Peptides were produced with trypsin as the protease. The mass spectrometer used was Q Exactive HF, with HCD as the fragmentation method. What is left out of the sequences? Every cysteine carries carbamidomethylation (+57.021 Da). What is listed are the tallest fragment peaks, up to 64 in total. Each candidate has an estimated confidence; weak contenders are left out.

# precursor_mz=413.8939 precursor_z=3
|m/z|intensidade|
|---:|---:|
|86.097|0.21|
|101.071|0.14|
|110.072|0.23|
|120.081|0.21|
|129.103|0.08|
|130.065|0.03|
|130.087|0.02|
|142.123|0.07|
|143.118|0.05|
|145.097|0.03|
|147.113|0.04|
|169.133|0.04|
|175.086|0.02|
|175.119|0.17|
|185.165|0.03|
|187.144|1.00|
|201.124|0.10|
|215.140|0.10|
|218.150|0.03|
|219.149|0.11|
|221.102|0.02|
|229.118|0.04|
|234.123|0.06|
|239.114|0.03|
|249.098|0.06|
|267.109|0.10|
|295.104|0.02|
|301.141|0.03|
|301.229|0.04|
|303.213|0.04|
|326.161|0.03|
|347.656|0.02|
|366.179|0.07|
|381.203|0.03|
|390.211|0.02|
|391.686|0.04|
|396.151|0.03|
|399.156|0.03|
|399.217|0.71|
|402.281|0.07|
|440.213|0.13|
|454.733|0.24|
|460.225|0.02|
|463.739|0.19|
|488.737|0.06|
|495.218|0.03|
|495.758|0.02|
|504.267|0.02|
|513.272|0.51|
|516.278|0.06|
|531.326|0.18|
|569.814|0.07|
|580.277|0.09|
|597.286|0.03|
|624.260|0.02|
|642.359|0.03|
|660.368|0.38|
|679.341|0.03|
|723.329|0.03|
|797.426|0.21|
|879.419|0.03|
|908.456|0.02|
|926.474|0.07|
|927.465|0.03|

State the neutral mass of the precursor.
Neutral mass = 3 × (m/z − 1.00728) = 1238.660 Da.

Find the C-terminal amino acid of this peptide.
Arginine, i.e. R.

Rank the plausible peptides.
TIVEHEEVKR - 0.99

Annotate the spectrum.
[(86.097, "immonium L/I"), (110.072, "immonium H"), (175.119, "y1"), (187.144, "a2"), (201.124, "internal-VE-CO"), (215.140, "b2"), (229.118, "internal-VE"), (239.114, "internal-EH-CO"), (249.098, "internal-EH-H2O"), (267.109, "internal-EH"), (303.213, "y2"), (366.179, "internal-VEH"), (390.211, "y6-H2O 2+"), (396.151, "internal-EHE"), (399.217, "y6 2+"), (402.281, "y3"), (454.733, "y7-H2O 2+"), (460.225, "b8-H2O 2+"), (463.739, "y7 2+"), (495.218, "internal-VEHE"), (504.267, "y8-H2O 2+"), (513.272, "y8 2+"), (531.326, "y4"), (569.814, "y9 2+"), (642.359, "y5-H2O"), (660.368, "y5"), (797.426, "y6"), (908.456, "y7-H2O"), (926.474, "y7")]